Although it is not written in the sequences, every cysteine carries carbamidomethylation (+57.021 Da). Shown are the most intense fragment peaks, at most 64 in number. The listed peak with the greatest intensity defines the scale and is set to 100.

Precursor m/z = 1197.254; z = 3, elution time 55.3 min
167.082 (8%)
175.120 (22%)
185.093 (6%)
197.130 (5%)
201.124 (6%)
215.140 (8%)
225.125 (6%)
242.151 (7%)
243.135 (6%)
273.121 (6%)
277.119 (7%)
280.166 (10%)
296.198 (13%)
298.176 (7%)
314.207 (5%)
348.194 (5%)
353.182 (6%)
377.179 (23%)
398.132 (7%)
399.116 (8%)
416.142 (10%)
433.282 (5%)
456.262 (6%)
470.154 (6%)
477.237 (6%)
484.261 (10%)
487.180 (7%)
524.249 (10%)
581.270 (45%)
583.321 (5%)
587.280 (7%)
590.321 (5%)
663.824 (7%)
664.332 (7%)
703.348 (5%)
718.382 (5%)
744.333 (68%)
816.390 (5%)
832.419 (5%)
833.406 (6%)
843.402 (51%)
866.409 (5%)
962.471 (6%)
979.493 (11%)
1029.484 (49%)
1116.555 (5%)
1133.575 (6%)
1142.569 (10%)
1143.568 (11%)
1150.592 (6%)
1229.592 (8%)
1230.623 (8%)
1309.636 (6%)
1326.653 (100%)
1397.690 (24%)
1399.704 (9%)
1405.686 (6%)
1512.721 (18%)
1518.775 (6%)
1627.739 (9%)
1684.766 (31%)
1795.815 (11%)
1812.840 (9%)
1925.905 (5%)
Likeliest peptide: no peptide assigned

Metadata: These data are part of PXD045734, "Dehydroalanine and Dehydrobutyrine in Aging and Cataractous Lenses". The sample analysed here came from Homo sapiens. Protein cleavage by trypsin. MS instrument: Q Exactive | fragmentation: HCD.